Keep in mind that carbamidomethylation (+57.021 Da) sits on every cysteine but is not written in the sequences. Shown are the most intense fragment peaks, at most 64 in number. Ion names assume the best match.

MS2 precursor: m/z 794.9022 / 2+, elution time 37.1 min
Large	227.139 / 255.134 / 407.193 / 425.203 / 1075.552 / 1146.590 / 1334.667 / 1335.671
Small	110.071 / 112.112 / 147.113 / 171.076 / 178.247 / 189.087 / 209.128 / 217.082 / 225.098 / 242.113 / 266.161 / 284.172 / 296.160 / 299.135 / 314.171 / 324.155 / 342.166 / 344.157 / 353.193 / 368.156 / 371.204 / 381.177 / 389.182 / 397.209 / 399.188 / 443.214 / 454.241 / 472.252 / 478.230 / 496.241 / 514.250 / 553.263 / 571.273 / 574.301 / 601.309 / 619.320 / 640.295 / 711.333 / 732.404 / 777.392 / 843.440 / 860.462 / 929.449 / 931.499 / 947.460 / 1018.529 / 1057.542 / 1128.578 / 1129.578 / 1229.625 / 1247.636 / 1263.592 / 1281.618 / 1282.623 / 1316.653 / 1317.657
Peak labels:
m/z 147.113: y1 +K
m/z 284.172: y2 +H
m/z 371.204: y3 +S
m/z 472.252: y4 +T
m/z 619.320: y5 +F
m/z 732.404: y6 +L
m/z 860.462: y7 +Q
m/z 931.499: y8 +A
m/z 1018.529: y9 +S
m/z 1075.552: y10 +G
m/z 1146.590: y11 +A
m/z 1247.636: y12 +T
m/z 1334.667: y13 +S
m/z 255.134: b2 +(+26.02)-DL
m/z 342.166: b3 +S
m/z 443.214: b4 +T
m/z 514.250: b5 +A
m/z 571.273: b6 +G
m/z 266.161: y2-18
m/z 353.193: y3-18
m/z 454.241: y4-18
m/z 601.309: y5-18
m/z 843.440: y7-17
m/z 1057.542: y10-18
m/z 1128.578: y11-18
m/z 1229.625: y12-18
m/z 1316.653: y13-18
m/z 324.155: b3-18
m/z 425.203: b4-18
m/z 496.241: b5-18
m/z 553.263: b6-18
m/z 640.295: b7-18
m/z 711.333: b8-18
m/z 227.139: a2
m/z 314.171: a3
m/z 171.076: internal ST-18
m/z 189.087: internal ST
m/z 225.098: internal SH
m/z 344.157: internal GSAQ
m/z 110.071: immonium H
m/z 1129.578: y11-18 isotope
m/z 1335.671: y13 isotope
Best hit: (+26.02)-DLSTAGSAQLFTSHK
Confidence: 85%
Mods: an acetaldehyde adduct on the N-terminus
Error: +0.4 ppm
Share of listed intensity explained: 85%
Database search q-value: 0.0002
Observed mass: 1587.790 Da
Order not shown by the fragments: D1-L2

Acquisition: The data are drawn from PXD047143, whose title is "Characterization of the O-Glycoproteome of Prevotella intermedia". Organism: Prevotella intermedia ATCC 25611 = DSM 20706. Conditions of this sample: strain: ATCC 25611. Digestion protease: trypsin. Instrument | Orbitrap Fusion Lumos.